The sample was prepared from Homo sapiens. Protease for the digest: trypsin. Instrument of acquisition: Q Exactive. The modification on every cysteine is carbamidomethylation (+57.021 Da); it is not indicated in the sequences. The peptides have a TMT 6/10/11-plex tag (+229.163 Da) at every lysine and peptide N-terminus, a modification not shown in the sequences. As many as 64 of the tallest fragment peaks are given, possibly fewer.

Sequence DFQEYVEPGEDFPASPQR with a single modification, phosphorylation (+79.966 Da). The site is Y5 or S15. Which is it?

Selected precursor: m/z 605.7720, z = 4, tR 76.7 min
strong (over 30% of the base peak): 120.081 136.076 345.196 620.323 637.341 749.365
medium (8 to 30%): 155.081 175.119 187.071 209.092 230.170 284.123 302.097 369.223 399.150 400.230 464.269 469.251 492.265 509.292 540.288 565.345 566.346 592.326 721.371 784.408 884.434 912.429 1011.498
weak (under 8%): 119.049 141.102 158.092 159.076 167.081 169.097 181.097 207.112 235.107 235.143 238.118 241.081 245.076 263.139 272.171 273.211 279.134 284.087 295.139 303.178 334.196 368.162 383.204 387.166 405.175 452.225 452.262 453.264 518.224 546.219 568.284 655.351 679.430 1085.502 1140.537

Compatible with b_5 at 912.429, b_6 at 1011.498 and b_7 at 1140.537: S15. Not compatible: Y5. DFQEYVEPGEDFPAS[Phospho]PQR, modified at S15.

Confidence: 0.99
Explained peaks:
ion	m/z
imm F	120.08
imm Y	136.08
int PA-CO	141.10
int PG	155.08
y_1-NH3	158.09
int GE-CO	159.08
int PA	169.10
y_1	175.12
int GE	187.07
whole tag	230.17
int YV-CO	235.14
int ED	245.08
int YV	263.14
int GED-H2O	284.09
int EPG	284.12
int GED	302.10
y_2	303.18
b_1	345.20
y_6^2	368.16
y_3-NH3	383.20
int FQE-H2O	387.17
int PGED	399.15
y_3	400.23
int FQE	405.18
a_2	464.27
y_4-H3PO4	469.25
b_2	492.27
y_5-H3PO4	540.29
int PGEDF	546.22
a_3	592.33
b_3	620.32
y_6-H3PO4	637.34
a_4	721.37
b_4	749.37
y_7-H3PO4	784.41
a_5	884.43
b_5	912.43
b_6	1011.50
y_10-H3PO4	1085.50
b_7	1140.54